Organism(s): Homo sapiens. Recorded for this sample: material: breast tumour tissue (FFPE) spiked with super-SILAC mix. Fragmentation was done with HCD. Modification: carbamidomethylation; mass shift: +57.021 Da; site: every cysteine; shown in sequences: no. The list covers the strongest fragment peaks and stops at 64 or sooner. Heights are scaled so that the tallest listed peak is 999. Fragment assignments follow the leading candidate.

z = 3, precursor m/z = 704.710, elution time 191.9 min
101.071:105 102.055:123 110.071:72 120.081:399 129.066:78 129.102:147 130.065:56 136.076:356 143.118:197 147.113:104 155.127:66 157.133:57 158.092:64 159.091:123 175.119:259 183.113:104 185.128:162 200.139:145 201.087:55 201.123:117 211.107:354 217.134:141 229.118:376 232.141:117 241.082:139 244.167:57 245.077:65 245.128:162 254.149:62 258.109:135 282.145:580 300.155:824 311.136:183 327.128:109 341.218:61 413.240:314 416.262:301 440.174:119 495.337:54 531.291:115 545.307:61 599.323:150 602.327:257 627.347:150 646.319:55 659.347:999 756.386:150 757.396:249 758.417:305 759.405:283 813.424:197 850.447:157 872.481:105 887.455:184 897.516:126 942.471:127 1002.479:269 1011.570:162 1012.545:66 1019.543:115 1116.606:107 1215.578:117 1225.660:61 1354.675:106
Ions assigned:
| m/z | ion |
|---|---|
| 175.119 | y1 +R |
| 232.141 | y2 +G |
| 416.262 | y4 +AL |
| 545.307 | y5 +E |
| 602.327 | y6 +G |
| 659.347 | y7 +G |
| 758.417 | y8 +V |
| 887.455 | y9 +E |
| 1002.479 | y10 +D |
| 1215.578 | y12 +NV |
| 897.516 | b8 |
| 1011.570 | b9 +N |
| 1225.660 | b11 +VD |
| 158.092 | y1-NH3 |
| 258.109 | internal GEA |
| 102.055 | imm. E |
| 159.091 | imm. W |
Plausible peptides: {"[+42.0106]-VTALWGKVNVDEVGGEALGR": "moderate, 70%", "VTALWGK[+42.0106]VNVDEVGGEALGR": "very low, 25%"}
Positional isomers that this scan does not fully resolve.
Species: Homo sapiens